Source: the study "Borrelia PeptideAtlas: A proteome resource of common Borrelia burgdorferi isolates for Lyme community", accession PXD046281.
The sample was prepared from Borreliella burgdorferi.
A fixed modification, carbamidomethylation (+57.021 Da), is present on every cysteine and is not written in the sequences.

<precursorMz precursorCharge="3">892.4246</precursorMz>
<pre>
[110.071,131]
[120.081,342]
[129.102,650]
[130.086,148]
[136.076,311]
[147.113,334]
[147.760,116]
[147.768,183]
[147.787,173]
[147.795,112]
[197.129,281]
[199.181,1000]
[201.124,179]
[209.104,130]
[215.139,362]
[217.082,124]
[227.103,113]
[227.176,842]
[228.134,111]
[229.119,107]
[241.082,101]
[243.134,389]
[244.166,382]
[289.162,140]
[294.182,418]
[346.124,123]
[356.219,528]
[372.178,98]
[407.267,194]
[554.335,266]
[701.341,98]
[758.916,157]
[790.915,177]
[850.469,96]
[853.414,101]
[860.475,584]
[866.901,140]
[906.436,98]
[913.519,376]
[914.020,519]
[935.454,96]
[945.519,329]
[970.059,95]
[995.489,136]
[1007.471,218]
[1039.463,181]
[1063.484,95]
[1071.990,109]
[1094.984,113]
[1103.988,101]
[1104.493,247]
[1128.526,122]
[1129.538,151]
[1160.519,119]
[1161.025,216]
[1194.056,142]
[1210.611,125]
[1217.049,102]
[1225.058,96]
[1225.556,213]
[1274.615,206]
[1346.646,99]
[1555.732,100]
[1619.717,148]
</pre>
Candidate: LLEIESEELNCASKM(ox)NEDFLFK (0.99)
Calculated monoisotopic mass: 2674.2506 Da
Mass error: +0.5 ppm
Share of listed intensity explained: 53%
Neutral mass: 2674.252 Da
Residues whose order the peaks leave open: S6-E8, N10-A12, S13-D18
Explained peaks:
ion	m/z
imm. F	120.081
y1-18	129.102
y1-17	130.086
y1	147.113
a2	199.181
b2	227.176
y2	294.182
internal ESE	346.124
b3	356.219
internal EIE	372.178
y3	407.267
y4	554.335
y14(2+)	866.901
y8-64	995.489
y17-64(2+)	1007.471
y17(2+)	1039.463
y18-64(2+)	1071.990
y18-18(2+)	1094.984
y18(2+)	1103.988
y18(2+) iso1	1104.493
y19-64(2+)	1128.526
y19(2+)	1160.519
y19(2+) iso1	1161.025
y10-64	1210.611
y20(2+)	1225.058
y20(2+) iso1	1225.556
y10	1274.615
y13-64	1555.732
y13	1619.717